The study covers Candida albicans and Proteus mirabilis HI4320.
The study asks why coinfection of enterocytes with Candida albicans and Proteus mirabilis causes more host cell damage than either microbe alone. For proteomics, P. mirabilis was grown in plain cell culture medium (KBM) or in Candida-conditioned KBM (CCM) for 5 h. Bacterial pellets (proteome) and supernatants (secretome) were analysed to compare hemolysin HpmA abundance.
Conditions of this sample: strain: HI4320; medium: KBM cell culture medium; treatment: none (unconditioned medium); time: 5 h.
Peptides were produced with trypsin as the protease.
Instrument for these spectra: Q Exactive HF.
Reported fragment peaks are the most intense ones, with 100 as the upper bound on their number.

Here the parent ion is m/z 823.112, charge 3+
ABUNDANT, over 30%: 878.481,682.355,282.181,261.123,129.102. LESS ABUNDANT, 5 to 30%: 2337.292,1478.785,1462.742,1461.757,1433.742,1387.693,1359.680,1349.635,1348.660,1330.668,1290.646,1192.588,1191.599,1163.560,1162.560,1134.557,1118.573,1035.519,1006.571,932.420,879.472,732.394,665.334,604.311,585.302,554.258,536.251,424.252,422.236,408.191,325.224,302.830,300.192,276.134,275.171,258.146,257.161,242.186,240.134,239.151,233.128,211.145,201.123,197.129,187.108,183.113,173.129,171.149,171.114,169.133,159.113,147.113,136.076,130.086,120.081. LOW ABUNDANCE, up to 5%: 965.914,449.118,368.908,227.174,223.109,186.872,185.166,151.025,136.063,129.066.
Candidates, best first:
#1 ISVVGVYRDEETLKPVPYFQK, probability 0.99
Mods: none; Molecular formula: C115H179N27O33; Calculated monoisotopic mass: 2466.3159 Da; Explained intensity: 75%; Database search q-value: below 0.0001; Protein: Uracil phosphoribosyltransferase (upp, B4EY88); Precursor neutral mass: 2466.314 Da; Stretches of unproven order: I1-S2, V4-D9, E11-T12, P15-V16
Marked peaks: 682.355 = y_5; 129.102 = y_1-H2O; 282.181 = b_3-H2O; 878.481 = y_7; 261.123 = int(PY); 120.081 = imm F; 201.123 = b_2; 422.236 = y_3; 169.133 = int(PV-CO); 233.128 = int(PY-CO); 536.251 = int(PYFQ); 130.086 = y_1-NH3; 257.161 = y_2-H2O; 408.191 = int(PYF); 173.129 = a_2; 258.146 = y_2-NH3; 300.192 = b_3; 183.113 = b_2-H2O; 276.134 = int(FQ); 136.076 = imm Y; 147.113 = y_1; 325.224 = int(KPV); 275.171 = y_2; 197.129 = int(PV); 159.113 = int(SV-CO); 665.334 = y_5-NH3; 1461.757 = b_13; 187.108 = int(SV); 1348.660 = b_12; 1118.573 = b_10; 585.302 = y_4; 1330.668 = b_12-H2O; 1478.785 = y_12; 604.311 = int(PVPYF); 242.186 = int(LK); 1006.571 = y_8